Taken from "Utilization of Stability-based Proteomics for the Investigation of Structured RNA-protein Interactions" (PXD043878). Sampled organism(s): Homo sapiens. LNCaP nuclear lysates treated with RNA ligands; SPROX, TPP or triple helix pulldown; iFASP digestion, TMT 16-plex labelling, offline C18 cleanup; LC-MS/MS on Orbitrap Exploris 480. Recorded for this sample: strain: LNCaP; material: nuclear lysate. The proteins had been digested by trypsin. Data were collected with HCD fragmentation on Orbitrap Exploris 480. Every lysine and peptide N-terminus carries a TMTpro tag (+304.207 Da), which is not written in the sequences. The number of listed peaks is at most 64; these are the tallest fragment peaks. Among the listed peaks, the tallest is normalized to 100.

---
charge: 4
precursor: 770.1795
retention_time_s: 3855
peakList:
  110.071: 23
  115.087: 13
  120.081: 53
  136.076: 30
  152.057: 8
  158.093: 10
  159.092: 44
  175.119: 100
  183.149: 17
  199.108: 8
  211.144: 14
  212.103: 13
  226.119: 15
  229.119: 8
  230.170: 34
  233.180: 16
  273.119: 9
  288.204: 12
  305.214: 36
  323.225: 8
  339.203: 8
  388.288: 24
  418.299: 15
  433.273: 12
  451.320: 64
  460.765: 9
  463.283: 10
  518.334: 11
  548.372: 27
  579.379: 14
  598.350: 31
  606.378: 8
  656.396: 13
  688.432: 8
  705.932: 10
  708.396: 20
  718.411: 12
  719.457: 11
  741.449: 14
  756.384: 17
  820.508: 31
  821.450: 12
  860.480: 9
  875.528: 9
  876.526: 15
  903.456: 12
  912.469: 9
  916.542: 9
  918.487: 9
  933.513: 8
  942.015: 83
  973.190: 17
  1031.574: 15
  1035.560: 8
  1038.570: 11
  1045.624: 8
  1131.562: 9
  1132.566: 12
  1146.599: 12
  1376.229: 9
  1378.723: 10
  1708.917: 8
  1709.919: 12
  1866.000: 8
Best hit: QQKSDPIQEIRDLAEITTLDR
Confidence: 0.90
Mods: only the fixed ones
Monoisotopic mass: 3076.7014 Da
Mass error: -4.1 ppm
Explained intensity: 32%
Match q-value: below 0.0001
Source protein: Endoplasmic reticulum resident protein 44 (ERP44, Q9BS26)
Location: 138-158
Organism: Homo sapiens
Peak identities: 158.093: y1-NH3, 175.119: y1, 273.119: y2-NH3, 305.214: tag ion, 339.203: PIQ internal, 433.273: b1, 598.350: b5 2+, 708.396: y12 2+, 718.411: y6, 918.487: y8, 942.015: y16 2+, 1031.574: y9, 1146.599: y10, 1866.000: y16-NH3